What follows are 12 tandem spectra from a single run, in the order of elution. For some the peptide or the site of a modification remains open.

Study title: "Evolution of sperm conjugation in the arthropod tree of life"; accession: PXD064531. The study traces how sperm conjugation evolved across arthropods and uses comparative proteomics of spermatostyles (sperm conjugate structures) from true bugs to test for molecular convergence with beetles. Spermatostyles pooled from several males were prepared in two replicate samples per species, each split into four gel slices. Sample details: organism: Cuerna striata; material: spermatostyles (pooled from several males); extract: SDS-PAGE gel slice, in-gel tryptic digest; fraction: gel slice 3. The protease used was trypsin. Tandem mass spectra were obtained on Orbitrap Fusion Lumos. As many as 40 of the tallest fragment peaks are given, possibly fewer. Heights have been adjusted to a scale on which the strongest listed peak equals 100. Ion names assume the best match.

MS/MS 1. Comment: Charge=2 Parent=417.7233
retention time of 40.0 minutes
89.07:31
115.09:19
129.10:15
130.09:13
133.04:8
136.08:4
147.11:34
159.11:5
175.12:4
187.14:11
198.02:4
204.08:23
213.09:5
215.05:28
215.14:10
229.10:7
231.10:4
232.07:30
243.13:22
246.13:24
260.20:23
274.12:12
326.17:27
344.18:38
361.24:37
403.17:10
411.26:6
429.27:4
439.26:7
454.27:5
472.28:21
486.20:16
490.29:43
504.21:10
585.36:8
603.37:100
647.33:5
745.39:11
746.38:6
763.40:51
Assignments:
  147.11 y1 +K
  260.20 y2 +I
  361.24 y3 +T
  490.29 y4 +E
  603.37 y5 +L
  763.40 y6 +C(+57.02)
  232.07 b2 +AC(+57.02)
  129.10 y1-H2O
  130.09 y1-NH3
  472.28 y4-H2O
  585.36 y5-H2O
  745.39 y6-H2O
  746.38 y6-NH3
  204.08 a2
  187.14 internal-TI-CO
  213.09 internal-ET-H2O
  215.14 internal-TI
  231.10 internal-ET
  243.13 internal-LE
  246.13 internal-C(+57.02)L-CO
  274.12 internal-C(+57.02)L
  326.17 internal-LET-H2O
  344.18 internal-LET
  403.17 internal-C(+57.02)LE
  504.21 internal-C(+57.02)LET
  133.04 immonium C(cam)
Proposed sequence: AC(+57.02)LETIK - 99%
Elemental formula: C35H63N9O12S | Protein: isocitrate dehydrogenase (NAD(+)) (g.35374, A0A1B6GXP0)

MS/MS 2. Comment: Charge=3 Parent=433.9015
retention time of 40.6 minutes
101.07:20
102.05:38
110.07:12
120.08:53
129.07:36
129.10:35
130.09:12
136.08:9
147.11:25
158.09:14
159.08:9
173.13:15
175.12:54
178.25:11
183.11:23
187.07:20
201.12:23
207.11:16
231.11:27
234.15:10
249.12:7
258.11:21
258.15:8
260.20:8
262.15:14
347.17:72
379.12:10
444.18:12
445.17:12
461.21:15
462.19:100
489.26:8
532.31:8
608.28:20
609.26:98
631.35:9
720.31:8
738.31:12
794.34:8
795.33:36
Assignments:
  147.11 y1 +K
  234.15 y2 +S
  532.31 y5 +ANL
  129.10 y1-H2O
  130.09 y1-NH3
  258.15 y5-NH3++
  102.05 immonium E
Proposed sequence: DKEIQGPANLSK - 90%
Elemental formula: C55H94N16O20 | Protein: Kinesin motor domain-containing protein (g.34699, A0A1B6G7M4)

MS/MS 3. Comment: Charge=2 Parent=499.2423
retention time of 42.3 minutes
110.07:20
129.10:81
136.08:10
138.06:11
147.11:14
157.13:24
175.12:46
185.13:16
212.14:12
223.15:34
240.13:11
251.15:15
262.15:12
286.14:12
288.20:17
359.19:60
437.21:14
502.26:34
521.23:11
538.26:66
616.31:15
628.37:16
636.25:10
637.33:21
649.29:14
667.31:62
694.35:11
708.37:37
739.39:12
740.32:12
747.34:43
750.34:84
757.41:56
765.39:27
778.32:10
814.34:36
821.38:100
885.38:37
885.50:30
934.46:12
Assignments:
  175.12 y1 +R
  538.26 y4 +FES
  637.33 y5 +V
  708.37 y6 +A
  521.23 y4-NH3
Proposed sequence: AAM(+15.99)AVFESR - 99%
Elemental formula: C42H68N12O14S | Protein: Proteasome subunit beta (g.23114, A0A1B6H327)

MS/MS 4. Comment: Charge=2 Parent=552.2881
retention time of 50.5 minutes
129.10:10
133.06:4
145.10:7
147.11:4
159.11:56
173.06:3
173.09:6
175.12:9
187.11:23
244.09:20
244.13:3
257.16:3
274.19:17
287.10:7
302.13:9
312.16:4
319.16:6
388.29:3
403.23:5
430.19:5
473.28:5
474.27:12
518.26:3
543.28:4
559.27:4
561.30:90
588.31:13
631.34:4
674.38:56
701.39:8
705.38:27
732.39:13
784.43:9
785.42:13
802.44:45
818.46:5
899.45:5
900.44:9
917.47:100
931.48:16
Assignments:
  175.12 y1 +R
  274.19 y2 +V
  403.23 y3 +E
  474.27 y4 +A
  561.30 y5 +S
  674.38 y6 +I
  802.44 y7 +Q
  917.47 y8 +D
  187.11 b2 +SV
  302.13 b3 +D
  430.19 b4 +Q
  543.28 b5 +I
  257.16 y2-NH3
  784.43 y7-H2O
  785.42 y7-NH3
  899.45 y8-H2O
  900.44 y8-NH3
  159.11 a2
  244.09 internal-DQ
Proposed sequence: SVDQISAEVR - 99%
Elemental formula: C45H78N14O18

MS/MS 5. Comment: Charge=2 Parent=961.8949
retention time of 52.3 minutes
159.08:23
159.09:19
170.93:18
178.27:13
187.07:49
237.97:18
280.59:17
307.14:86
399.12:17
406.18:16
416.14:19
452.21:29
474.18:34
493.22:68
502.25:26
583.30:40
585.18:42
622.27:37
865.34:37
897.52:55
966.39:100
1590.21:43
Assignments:
  307.14 y2 +C(+57.02)K
  493.22 y3 +W
  622.27 y4 +E
  865.34 y6 +NE
  966.39 y7 +T
  187.07 b2 +AD
  585.18 b6-NH3
  159.08 a2
  474.18 internal-TNEE
  159.09 immonium W
Proposed sequence: ADADNDQQVTNEEWC(+57.02)K - 90%
Elemental formula: C77H115N23O33S | Protein: EF-hand domain-containing protein (g.34039, A0A1B6FCQ7)

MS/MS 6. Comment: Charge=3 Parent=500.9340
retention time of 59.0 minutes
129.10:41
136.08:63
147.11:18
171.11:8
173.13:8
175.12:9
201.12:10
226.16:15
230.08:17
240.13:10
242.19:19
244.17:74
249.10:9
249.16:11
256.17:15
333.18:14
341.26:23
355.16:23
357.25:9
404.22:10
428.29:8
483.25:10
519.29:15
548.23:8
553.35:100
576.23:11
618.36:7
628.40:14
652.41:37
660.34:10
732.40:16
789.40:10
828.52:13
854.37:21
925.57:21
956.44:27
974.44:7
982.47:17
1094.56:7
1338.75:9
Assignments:
  147.11 y1 +K
  244.17 y2 +P
  357.25 y3 +L
  428.29 y4 +A
  628.40 y6 +TV
  828.52 y8 +TV
  925.57 y9 +P
  576.23 b4
  974.44 b8
  129.10 y1-H2O
  226.16 y2-H2O
  956.44 b8-H2O
  548.23 a4
  136.08 immonium Y
Proposed sequence: YM(+15.99)QHPTVTVALPK - 99%
Elemental formula: C68H109N17O19S

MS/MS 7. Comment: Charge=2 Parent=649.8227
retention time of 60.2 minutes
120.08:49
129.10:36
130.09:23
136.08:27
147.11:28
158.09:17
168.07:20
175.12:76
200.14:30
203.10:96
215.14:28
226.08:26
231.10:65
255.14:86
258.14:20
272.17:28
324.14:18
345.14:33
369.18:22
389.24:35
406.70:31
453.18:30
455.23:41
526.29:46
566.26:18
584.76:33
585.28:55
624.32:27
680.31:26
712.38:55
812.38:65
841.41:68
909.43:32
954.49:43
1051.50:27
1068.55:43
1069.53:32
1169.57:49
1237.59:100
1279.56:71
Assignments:
  147.11 y1 +K
  389.24 y3 +LE
  526.29 y4 +H
  712.38 y5 +W
  841.41 y6 +E
  954.49 y7 +L
  1068.55 y8 +N
  231.10 b2 +TE
  345.14 b3 +N
  129.10 y1-H2O
  130.09 y1-NH3
  258.14 y2-H2O
  203.10 a2
  453.18 internal-EWH
Proposed sequence: TENLEWHLEK - 99%
Elemental formula: C58H87N15O19

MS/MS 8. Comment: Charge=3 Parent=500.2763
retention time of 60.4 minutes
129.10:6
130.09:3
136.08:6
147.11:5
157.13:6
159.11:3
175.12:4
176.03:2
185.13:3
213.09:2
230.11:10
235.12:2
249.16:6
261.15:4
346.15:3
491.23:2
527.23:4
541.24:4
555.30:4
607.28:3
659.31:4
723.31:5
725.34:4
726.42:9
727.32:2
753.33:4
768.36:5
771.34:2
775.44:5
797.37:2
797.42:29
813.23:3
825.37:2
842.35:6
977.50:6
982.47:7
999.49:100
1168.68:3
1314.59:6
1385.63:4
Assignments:
  175.12 y1 +R
  726.42 y7
  1168.68 y11
Proposed sequence: C(+57.02)GISLNKPALGVNR - 60%

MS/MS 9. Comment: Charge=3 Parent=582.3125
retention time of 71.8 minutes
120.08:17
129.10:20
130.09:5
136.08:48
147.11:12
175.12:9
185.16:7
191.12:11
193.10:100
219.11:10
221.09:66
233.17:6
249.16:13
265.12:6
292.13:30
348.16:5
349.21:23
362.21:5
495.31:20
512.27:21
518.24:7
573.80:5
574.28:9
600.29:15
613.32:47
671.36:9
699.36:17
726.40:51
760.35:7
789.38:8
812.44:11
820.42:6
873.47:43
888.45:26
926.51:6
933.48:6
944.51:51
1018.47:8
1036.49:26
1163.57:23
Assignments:
  147.11 y1 +K
  933.48 y8
  600.29 b4
  699.36 b5 +V
  812.44 b6 +L
  129.10 y1-H2O
  130.09 y1-NH3
  671.36 a5
Proposed sequence: REWQVLIVDDKDTK - 90%
Elemental formula: C77H125N21O25
Probably co-isolated: GYAFITYTTK, charge 2, m/z 582.80; its peaks: b2 221.09, b3 292.13, y3 349.21, y4 512.27, y5 613.32, y6 726.40, y7 873.47, y8 944.51

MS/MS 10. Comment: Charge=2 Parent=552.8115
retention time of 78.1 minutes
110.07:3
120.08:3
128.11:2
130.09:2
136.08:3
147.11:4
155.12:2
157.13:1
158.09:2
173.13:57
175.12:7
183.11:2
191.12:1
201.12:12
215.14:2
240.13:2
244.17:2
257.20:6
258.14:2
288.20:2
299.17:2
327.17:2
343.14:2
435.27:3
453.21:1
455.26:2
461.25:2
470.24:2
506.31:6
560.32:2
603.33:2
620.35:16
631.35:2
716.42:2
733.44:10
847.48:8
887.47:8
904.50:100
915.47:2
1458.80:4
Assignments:
  175.12 y1 +R
  288.20 y2 +L
  435.27 y3 +F
  506.31 y4 +A
  620.35 y5 +N
  733.44 y6 +L
  847.48 y7 +N
  904.50 y8 +G
  201.12 b2 +TV
  258.14 b3 +G
  158.09 y1-NH3
  603.33 y5-NH3
  716.42 y6-NH3
  887.47 y8-NH3
  183.11 b2-H2O
  240.13 b3-H2O
  173.13 a2
  299.17 internal-LNA
  120.08 immonium F
Proposed sequence: TVGNLNAFLR - 99%
Elemental formula: C49H81N15O14 | Protein: Uncharacterized protein (g.18179, A0A1B6FYU9)

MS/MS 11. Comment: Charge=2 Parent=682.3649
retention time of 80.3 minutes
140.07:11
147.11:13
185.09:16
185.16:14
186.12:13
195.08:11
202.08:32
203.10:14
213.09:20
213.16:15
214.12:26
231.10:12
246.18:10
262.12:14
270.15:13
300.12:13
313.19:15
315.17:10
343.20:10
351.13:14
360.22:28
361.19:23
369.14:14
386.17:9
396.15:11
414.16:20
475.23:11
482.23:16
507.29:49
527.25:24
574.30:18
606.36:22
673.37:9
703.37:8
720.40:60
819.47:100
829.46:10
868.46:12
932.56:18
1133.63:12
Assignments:
  147.11 y1 +K
  246.18 y2 +V
  360.22 y3 +N
  507.29 y4 +F
  606.36 y5 +V
  720.40 y6 +N
  819.47 y7 +V
  932.56 y8 +I
  1133.63 y10 +SN
  231.10 b2 +ET
  343.20 y3-NH3
  703.37 y6-NH3
  213.09 b2-H2O
  300.12 b3-H2O
  414.16 b4-H2O
  527.25 b5-H2O
  203.10 a2
  673.37 p-H2O++
  185.16 internal-IV-CO
  186.12 internal-VN-CO
  202.08 internal-SN
  213.16 internal-IV
  214.12 internal-VN
  262.12 internal-FN
  313.19 internal-VNV
  315.17 internal-SNI
  361.19 internal-NVF
  475.23 internal-NVFN
Proposed sequence: ETSNIVNVFNVK - 99%
Elemental formula: C60H98N16O20

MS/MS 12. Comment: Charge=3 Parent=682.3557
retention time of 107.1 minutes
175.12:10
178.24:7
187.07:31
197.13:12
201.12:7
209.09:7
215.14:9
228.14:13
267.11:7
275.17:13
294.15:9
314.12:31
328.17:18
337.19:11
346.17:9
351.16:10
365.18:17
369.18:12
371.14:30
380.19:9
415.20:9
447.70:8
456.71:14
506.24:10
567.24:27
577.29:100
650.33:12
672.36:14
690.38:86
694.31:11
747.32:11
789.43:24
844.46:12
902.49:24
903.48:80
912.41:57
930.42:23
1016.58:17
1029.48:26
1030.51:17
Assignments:
  275.17 y2 +QK
  577.29 y6
  690.38 y7 +L
  789.43 y8 +V
  903.48 y9 +N
  1016.58 y10 +L
  930.42 b9
  1029.48 b10 +V
  672.36 y7-H2O
  209.09 b2-H2O
  365.18 b4-H2O
  567.24 b6-H2O
  912.41 b9-H2O
  201.12 internal-TV
  228.14 internal-LN
  328.17 internal-PFT-H2O
  346.17 internal-PFT
Proposed sequence: EPGVDSPFTVLNVLGSGTQK - 90%
Elemental formula: C90H145N23O31